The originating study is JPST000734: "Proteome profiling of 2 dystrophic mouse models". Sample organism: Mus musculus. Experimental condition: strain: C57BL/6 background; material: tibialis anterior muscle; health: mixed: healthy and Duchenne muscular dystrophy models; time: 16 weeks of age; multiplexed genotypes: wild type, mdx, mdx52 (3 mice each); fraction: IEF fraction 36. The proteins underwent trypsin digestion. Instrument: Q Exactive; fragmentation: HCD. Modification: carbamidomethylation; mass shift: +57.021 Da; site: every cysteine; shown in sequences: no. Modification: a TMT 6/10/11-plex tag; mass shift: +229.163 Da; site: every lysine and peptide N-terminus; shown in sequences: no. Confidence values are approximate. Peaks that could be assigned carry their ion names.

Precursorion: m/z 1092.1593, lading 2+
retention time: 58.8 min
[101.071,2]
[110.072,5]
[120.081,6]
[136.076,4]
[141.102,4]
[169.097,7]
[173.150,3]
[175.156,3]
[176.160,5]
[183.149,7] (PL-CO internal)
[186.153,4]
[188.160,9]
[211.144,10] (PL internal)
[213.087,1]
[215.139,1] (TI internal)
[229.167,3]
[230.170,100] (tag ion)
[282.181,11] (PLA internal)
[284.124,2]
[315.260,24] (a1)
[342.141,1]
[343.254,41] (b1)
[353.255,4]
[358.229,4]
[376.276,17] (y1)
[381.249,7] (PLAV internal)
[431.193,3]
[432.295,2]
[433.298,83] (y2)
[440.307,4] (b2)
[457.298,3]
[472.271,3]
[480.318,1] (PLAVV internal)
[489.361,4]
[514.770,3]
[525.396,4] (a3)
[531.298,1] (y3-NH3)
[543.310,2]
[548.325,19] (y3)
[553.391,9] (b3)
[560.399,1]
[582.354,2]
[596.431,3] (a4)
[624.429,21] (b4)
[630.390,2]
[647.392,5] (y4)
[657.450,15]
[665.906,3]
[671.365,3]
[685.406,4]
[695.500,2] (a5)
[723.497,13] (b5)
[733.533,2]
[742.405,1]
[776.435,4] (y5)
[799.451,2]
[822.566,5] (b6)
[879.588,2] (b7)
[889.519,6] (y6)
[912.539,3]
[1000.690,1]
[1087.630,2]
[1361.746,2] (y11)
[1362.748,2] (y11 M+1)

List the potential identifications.
1) LPLAVVGSNTIIEVN[Deamidated]GK (almost certain, 99%)

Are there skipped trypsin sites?
No missed sites.

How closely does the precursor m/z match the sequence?
Theoretical m/z 1092.1562; mass error +2.8 ppm.